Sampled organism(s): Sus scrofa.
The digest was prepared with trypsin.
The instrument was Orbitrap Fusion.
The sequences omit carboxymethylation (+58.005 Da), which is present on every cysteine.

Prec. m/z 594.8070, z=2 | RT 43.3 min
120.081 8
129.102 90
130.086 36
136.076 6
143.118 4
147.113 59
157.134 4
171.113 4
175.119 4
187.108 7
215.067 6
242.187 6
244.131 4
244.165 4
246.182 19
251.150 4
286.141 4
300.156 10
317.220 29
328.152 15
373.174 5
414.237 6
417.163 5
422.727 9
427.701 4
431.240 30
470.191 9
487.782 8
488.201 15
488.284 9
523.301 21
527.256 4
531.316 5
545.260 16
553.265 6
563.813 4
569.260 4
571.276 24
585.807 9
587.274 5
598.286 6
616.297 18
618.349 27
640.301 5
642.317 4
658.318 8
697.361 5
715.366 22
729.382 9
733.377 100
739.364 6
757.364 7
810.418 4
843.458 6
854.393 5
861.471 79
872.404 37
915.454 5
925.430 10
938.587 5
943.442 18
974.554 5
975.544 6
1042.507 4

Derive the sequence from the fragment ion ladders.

Precursor: m/z 594.8070; charge: 2+; neutral mass: 1187.599 Da.

Beginning at water plus a proton (19.018), read the y ions from the C-terminus:
y1 147.113: +128.095 = K
y2 246.182: +99.069 = V
y3 317.220: +71.038 = A
y5 531.316: +214.096 = maybe D + V; order not shown
y6 618.349: +87.033 = S
y7 733.377: +115.028 = D
y8 861.471: +128.094 = K
y9 974.554: +113.083 = L/I
Last y ion to MH+: 214.05 = an unresolved gap

b-ion ladder, read starting at the N-terminus, from a single proton (1.007):
b? 215.067: +214.060 = an unresolved gap
b? 328.152: +113.085 = L/I
b? 571.276: +243.124 = maybe D + K, or R + S; order not shown
b? 872.404: +301.128 = an unresolved gap
b? 943.442: +71.038 = A
b? 1042.507: +99.065 = V
Mass difference, last b ion to MH+ minus H2O: 128.09 = K

Result: <214.060>LKDS<214.096>AVK, incomplete where a mass is shown. Leu and Ile weigh the same, so both are written L.

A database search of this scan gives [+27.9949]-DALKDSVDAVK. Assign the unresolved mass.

214.060: [+27.9949]-DA, 214.059 by calculation
214.096: VD, 214.095 by calculation
The whole peptide comes to 1187.603 Da, against 1187.599 measured.

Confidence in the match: probable, 90%
Fragment ions: 129.102 -> y1-H2O; 130.086 -> y1-NH3; 143.118 -> internal AV-CO; 147.113 -> y1; 171.113 -> internal AV; 187.108 -> internal SV; 215.067 -> b2; 242.187 -> internal LK; 244.131 -> internal KD; 246.182 -> y2; 286.141 -> b5++; 300.156 -> a3; 317.220 -> y3; 328.152 -> b3; 373.174 -> internal SVDA; 414.237 -> y4-H2O; 417.163 -> internal DSVD; 422.727 -> y8-NH3++; 427.701 -> b8-H2O++; 431.240 -> y8++; 487.782 -> y9++; 488.284 -> y9++ isotope; 523.301 -> y10++; 531.316 -> y5; 553.265 -> b5-H2O; 571.276 -> b5; 585.807 -> prec-H2O++; 618.349 -> y6; 640.301 -> b6-H2O; 715.366 -> y7-H2O; 733.377 -> y7; 739.364 -> b7-H2O; 843.458 -> y8-H2O; 854.393 -> b8-H2O; 861.471 -> y8; 872.404 -> b8; 925.430 -> b9-H2O; 943.442 -> b9; 974.554 -> y9; 1042.507 -> b10